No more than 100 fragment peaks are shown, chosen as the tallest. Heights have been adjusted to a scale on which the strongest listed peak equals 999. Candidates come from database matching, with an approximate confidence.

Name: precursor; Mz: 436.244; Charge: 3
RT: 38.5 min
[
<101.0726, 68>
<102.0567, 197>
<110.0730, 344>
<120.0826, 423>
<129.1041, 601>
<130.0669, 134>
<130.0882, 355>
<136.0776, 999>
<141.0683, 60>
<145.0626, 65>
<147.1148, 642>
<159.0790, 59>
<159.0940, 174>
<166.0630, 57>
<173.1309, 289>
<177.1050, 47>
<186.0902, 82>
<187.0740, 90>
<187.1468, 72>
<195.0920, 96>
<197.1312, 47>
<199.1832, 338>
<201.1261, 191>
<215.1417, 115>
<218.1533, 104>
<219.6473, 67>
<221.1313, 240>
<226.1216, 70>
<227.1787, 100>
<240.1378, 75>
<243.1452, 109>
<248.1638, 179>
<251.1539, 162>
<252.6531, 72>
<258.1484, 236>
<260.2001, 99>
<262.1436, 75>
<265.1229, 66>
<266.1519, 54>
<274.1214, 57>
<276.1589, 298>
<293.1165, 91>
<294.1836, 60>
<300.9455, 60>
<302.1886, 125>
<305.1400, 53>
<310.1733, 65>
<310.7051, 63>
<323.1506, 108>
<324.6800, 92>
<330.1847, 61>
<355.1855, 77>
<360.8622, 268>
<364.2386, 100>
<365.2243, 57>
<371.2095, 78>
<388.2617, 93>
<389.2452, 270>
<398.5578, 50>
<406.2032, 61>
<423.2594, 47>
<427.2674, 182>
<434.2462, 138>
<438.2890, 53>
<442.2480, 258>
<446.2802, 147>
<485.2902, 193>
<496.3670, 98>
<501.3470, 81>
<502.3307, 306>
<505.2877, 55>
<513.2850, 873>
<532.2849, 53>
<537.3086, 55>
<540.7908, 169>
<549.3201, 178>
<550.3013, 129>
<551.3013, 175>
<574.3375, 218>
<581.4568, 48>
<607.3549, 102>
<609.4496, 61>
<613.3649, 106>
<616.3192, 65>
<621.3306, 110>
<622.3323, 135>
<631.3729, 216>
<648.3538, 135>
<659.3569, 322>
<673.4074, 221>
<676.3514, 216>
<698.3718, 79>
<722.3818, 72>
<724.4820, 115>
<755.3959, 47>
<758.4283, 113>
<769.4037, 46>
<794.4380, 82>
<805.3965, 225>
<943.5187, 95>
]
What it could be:
#1 VRDAAYEIIEK | 99%
Modifications: none
Chemical formula: C58H95N15O19
Calculated mass: 1305.6929 Da
Explained intensity: 44%
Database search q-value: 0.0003
Annotation: 102.0567 = imm E | 120.0826 = b2-NH3^2 | 129.1041 = y1-H2O | 130.0882 = y1-NH3 | 136.0776 = imm Y | 147.1148 = y1 | 177.1050 = b3-H2O^2 | 258.1484 = y2-H2O | 276.1589 = y2 | 371.2095 = b3 | 389.2452 = y3 | 406.2032 = internal-YEI | 442.2480 = b4 | 485.2902 = a5 | 502.3307 = y4 | 513.2850 = b5 | 613.3649 = y5-H2O | 631.3729 = y5 | 648.3538 = a6 | 676.3514 = b6 | 794.4380 = y6 | 805.3965 = b7

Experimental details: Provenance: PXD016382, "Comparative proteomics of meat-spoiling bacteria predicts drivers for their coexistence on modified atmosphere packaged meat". Sample conditions: material: bacterial cells; medium: meat simulation medium; time: exponential growth phase. Proteins were subjected to digestion with trypsin. The instrument was Q Exactive HF-X, and the fragmentation method was HCD.